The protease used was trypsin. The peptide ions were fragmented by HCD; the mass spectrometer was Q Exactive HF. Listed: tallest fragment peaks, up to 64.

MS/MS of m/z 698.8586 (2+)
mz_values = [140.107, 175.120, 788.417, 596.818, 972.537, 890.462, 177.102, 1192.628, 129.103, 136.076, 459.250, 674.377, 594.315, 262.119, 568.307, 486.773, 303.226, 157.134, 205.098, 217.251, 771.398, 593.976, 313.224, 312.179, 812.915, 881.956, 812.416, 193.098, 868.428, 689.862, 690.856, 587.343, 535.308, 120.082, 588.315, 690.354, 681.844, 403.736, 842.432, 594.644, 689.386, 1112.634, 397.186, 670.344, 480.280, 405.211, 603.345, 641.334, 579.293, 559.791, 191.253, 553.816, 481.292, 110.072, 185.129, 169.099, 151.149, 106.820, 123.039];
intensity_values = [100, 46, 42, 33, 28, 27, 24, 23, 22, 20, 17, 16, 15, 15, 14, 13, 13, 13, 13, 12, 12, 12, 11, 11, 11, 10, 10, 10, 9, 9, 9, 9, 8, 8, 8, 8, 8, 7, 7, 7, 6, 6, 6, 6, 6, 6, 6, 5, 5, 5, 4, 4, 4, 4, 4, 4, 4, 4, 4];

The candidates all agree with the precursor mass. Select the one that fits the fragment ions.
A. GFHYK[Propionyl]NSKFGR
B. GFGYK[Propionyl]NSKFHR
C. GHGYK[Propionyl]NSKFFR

B, which is GFGYK[Propionyl]NSKFHR.

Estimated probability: 0.90
Fragment matches:
- 175.12: y1
- 312.18: y2
- 459.25: y3
- 587.34: y4
- 674.38: y5
- 788.42: y6
- 972.54: y7
- 486.77: y7²⁺
- 568.31: y8²⁺
- 1192.63: y9
- 596.82: y9²⁺
- 670.34: y10²⁺
- 205.10: b2
- 262.12: b3
- 771.40: y6-NH3
- 559.79: y8-NH3²⁺
- 397.19: b7-NH3²⁺
- 177.10: a2
- 689.86: precursor-H2O²⁺
- 690.35: precursor-NH3²⁺
- 405.21: int. GYK[Propionyl]
- 110.07: H immonium
- 120.08: F immonium
- 136.08: Y immonium
- 690.86: precursor-NH3²⁺ M+1